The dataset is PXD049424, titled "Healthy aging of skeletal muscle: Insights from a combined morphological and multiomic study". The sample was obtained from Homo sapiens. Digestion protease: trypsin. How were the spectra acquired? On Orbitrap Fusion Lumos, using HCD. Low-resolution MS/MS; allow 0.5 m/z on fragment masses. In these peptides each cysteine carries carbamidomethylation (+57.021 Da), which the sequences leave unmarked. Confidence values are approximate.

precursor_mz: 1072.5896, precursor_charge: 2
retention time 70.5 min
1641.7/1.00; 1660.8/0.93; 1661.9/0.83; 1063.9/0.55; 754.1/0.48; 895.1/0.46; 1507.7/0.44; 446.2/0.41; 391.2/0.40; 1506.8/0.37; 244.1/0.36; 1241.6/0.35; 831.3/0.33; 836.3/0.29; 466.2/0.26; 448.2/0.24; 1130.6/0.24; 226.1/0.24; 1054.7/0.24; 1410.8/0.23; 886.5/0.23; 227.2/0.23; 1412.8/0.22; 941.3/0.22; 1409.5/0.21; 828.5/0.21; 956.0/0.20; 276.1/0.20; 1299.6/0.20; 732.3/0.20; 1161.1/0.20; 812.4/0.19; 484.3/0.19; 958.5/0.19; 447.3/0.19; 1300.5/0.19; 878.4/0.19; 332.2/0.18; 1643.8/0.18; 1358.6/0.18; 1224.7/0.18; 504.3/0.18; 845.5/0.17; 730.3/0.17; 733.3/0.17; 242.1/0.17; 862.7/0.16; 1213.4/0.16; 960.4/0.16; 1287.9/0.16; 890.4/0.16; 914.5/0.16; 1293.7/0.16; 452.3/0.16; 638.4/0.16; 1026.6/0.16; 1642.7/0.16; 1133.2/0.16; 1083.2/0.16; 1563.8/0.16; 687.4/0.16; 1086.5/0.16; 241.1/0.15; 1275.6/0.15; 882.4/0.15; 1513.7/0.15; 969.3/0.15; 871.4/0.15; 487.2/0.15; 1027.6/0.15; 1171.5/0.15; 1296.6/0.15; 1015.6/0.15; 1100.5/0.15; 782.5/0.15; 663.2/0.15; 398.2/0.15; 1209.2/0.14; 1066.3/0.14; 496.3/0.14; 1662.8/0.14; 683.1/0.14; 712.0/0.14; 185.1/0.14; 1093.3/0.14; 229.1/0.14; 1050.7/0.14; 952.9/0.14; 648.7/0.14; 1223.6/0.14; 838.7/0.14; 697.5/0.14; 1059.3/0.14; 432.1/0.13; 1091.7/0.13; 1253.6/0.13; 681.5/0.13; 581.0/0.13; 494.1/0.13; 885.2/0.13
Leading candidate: (+27.99)-VLDKPGPPAGPLEINGLTAEK 80%; or something unlisted 20%
Observed mass: 2143.165 Da
Explained peaks:
mz,ion
276.1,y2 +EK
448.2,y4 +TA
732.3,y7 +NGL
845.5,y8 +I
1241.6,y12
1506.8,y15 +PPA
754.1,y15^2
1563.8,y16 +G
782.5,y16^2
1660.8,y17 +P
831.3,y17^2
895.1,y18^2 +K
241.1,b2 +(+27.99)-VL
484.3,b4 +DK
638.4,b6 +PG
1299.6,b13
1412.8,b14 +I
1643.8,y17-17
466.2,b4-18
1063.9,precursor-18^2
1300.5,b13 iso1
1661.9,y17 iso1